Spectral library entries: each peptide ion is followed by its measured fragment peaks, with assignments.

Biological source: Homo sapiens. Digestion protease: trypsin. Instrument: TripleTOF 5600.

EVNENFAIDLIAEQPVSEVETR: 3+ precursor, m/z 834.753
> 86.0933 11
> 183.1460 8
> 189.0824 9
> 197.1284 8
> 201.0795 8
> 201.1158 7
> 217.0794 17
> 227.1018 7
> 240.0938 7
> 244.0859 8
> 276.1637 10 [y2]
> 329.1447 7
> 333.2089 7
> 342.1972 11
> 348.1204 9
> 412.1961 7
> 449.1691 9
> 458.7366 11 [y8++]
> 504.2726 12 [y4]
> 562.3106 15
> 562.3339 10
> 586.2472 8 [b5]
> 675.3873 7
> 675.4140 17
> 689.3244 8
> 715.3051 19 [b6-H2O]
> 716.2950 6 [b6-NH3]
> 720.3622 23 [y6]
> 720.3872 7
> 733.3418 7
> 774.4520 10
> 774.4935 9
> 786.3512 10 [b7-H2O]
> 787.3193 9 [b7-NH3]
> 804.3546 12 [b7]
> 819.4306 8 [y7]
> 861.4811 9
> 861.5104 23
> 861.5416 8
> 900.4204 15 [b8-NH3]
> 916.4525 33
> 916.4854 100 [y8]
> 916.5125 41
> 917.4017 8
> 974.6124 11
> 1027.4983 8 [y9-NH3]
> 1027.5455 10
> 1032.4860 18 [b9]
> 1044.4928 9
> 1044.5486 9 [y9]
> 1071.6600 17
> 1128.5398 17 [b10-NH3]
> 1128.7051 7
> 1133.5432 8
> 1145.5170 8
> 1145.5641 13 [b10]
> 1155.5668 13 [y10-H2O]
> 1173.5898 14 [y10]
> 1174.6178 10
> 1227.6158 8 [y11-NH3]
> 1244.6331 11 [y11]
> 1244.6630 16
> 1245.6182 8
> 1272.6356 8
Probability correct: 0.99

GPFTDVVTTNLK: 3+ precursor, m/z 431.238
> 86.0957 22 [L/I immonium]
> 120.0802 17 [F immonium]
> 127.0839 6
> 129.0999 7
> 177.1046 10
> 201.1221 6
> 205.0916 6
> 216.0938 7
> 217.1322 5
> 221.1269 7
> 227.1763 6
> 245.1293 5
> 260.1975 13 [y2]
> 299.1385 7 [internal TTN-H2O]
> 317.1492 10 [internal TTN]
> 328.1697 22
> 338.2067 9 [y6++]
> 357.2136 9 [y3-NH3]
> 374.2431 10 [y3]
> 375.2199 6
> 385.1788 12
> 454.1969 8
> 461.2038 18 [internal PFTD]
> 468.2053 7
> 472.2295 9
> 475.2840 41 [y4]
> 482.2125 7
> 483.1988 6
> 489.2700 6
> 490.2322 8 [a5]
> 490.2656 6
> 500.2039 20
> 500.2245 6
> 517.2575 6
> 518.2073 10
> 518.2269 33 [b5]
> 518.2427 8
> 523.2824 12
> 532.3053 7
> 544.7886 8
> 549.3051 10
> 571.2817 7
> 576.3040 18
> 576.3275 67 [y5]
> 576.3436 100
> 576.3725 8
> 589.2969 17 [a6]
> 599.2606 20
> 599.2946 20
> 603.3369 7
> 617.2666 12
> 617.2838 52 [b6]
> 617.3068 19
> 630.3746 7
> 671.3242 6
> 675.3829 11
> 675.4042 20 [y6]
> 675.4290 16
> 716.3259 8
> 716.3743 8 [b7]
> 890.4620 6
Probability correct: 0.90

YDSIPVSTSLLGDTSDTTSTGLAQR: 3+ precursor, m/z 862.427
> 136.0725 23
> 171.0721 13
> 173.1240 15
> 175.1137 17
> 197.1264 17 [internal PV]
> 233.0879 15
> 251.1022 33 [a2]
> 266.1509 17
> 279.0820 20
> 279.0964 66 [b2]
> 284.1562 17
> 286.1544 15 [y2-NH3]
> 303.1761 23 [y2]
> 348.1046 30
> 348.1177 100 [b3-H2O]
> 366.1288 92 [b3]
> 367.1986 24
> 371.1917 17
> 374.2197 35 [y3]
> 389.2034 19 [internal STSL]
> 433.2017 16
> 433.2193 23
> 436.2213 15
> 451.2178 23 [a4]
> 454.2172 16
> 461.1917 16
> 461.2166 20
> 479.2129 15 [b4]
> 544.3197 59 [y5]
> 567.3167 31
> 585.3201 15 [internal PVSTSL]
> 645.3541 34
> 645.3817 53
> 645.4016 15
> 698.4094 27
> 732.3856 23
> 732.4084 100 [y7]
> 743.3658 15
> 833.4468 65 [y8]
> 834.4741 19
> 870.4485 16
> 870.4788 13
> 916.4870 20 [y9-H2O]
> 934.4907 49 [y9]
> 934.5334 35
> 1036.5396 13
> 1045.5378 23
> 1049.5215 16 [y10]
> 1049.5497 28
> 1054.5392 15
> 1063.5284 13 [b10]
> 1118.5651 16
> 1136.5265 24
> 1136.5551 20 [y11]
> 1136.5894 61
> 1173.5493 16
> 1220.5798 15 [y12-NH3]
> 1237.5752 19
> 1237.6168 26 [y12]
> 1237.6415 23
> 1391.6647 27
> 1409.6378 42 [y14]
> 1409.6742 81
> 1409.7064 22
Probability correct: 0.99

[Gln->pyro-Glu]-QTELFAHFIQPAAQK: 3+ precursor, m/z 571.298
> 84.0443 13 [a1]
> 86.0946 43 [L/I immonium]
> 101.0684 16
> 102.0557 24 [E immonium]
> 110.0688 20 [H immonium]
> 120.0774 28
> 140.0675 13
> 147.1120 13 [y1]
> 185.0885 13 [a2]
> 197.1240 15
> 209.0951 18
> 240.1328 13 [internal PAA]
> 257.1614 27 [y2-H2O]
> 258.1384 17
> 271.1360 11
> 288.2026 11
> 296.1263 13
> 324.1149 20 [b3-H2O]
> 342.1283 28 [b3]
> 342.1482 12
> 346.2010 16
> 356.1715 35 [internal FAH]
> 356.1876 15
> 368.2042 15
> 398.2149 13
> 417.2386 22 [y4]
> 427.2107 25
> 455.2010 39
> 455.2197 22 [b4]
> 503.2354 24
> 514.2703 17
> 514.2849 91
> 514.3042 100 [y5]
> 514.3203 26
> 520.2738 18
> 520.2938 22 [y9++]
> 526.2829 15 [internal HFIQ]
> 555.8094 39 [y10++]
> 557.3798 22
> 588.3319 29
> 602.2845 13 [b5]
> 616.3247 30
> 624.3389 18
> 625.3256 24 [y6-NH3]
> 629.3456 37 [y11++]
> 629.8293 11
> 642.3619 13 [y6]
> 686.3694 15
> 701.4217 13
> 744.3802 37
> 755.4373 26 [y7]
> 771.5111 12
> 810.3884 15 [b7]
> 857.4517 25
> 885.5092 12
> 902.5065 52 [y8]
> 913.2854 13
> 935.5121 13
> 957.4415 18 [b8]
> 957.4864 15
> 958.4612 27
> 974.5370 15
> 1070.5177 36 [b9]
> 1070.5712 13
Probability correct: 0.99